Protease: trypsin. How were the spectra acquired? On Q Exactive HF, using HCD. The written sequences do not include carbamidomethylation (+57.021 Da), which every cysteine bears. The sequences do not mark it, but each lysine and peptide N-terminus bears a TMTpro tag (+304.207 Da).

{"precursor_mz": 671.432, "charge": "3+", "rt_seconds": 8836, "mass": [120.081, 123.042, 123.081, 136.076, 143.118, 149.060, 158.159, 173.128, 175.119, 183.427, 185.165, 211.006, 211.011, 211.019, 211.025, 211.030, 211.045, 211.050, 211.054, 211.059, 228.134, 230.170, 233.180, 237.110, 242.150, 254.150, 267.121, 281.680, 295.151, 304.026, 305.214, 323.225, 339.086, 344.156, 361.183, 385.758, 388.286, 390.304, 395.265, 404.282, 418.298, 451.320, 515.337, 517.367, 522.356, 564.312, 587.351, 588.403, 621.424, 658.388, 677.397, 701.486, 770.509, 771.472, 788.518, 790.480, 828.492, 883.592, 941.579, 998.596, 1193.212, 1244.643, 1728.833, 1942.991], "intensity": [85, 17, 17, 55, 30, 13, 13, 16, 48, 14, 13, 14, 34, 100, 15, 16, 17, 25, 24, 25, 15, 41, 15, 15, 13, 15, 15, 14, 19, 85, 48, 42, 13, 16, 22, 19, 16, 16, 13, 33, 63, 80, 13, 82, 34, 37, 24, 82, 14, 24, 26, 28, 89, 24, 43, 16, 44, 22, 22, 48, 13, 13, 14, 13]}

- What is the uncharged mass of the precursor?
  2011.274 Da = 3 × (m/z − 1.00728).

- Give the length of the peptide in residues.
  Length: 17 residues.

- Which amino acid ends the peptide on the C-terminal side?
  Arginine (R).

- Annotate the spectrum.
  175.119 = y(1); 361.183 = y(3); 587.351 = y(5); 658.388 = y(6); 771.472 = y(7); 828.492 = y(8); 941.579 = y(9); 998.596 = y(10); 418.298 = b(1); 517.367 = b(2); 588.403 = b(3); 701.486 = b(4); 788.518 = b(5); 344.156 = y(3)-17; 770.509 = b(5)-18; 883.592 = b(6)-18; 390.304 = a(1); 228.134 = int(GIG); 242.150 = int(GLA); 305.214 = intact tag

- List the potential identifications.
  #1 LVALSLLGIGLALLGER (99%)

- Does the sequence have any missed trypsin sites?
  Zero missed sites.

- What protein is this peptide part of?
  Serum paraoxonase/arylesterase 2 (Pon2, Q6AXM8), residues 4 to 20.

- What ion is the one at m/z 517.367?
  That peak, m/z 517.367, is b(2): the first 2 residues (LV), charge 1+.

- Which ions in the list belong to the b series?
  b1, b2, b3, b4 and b5.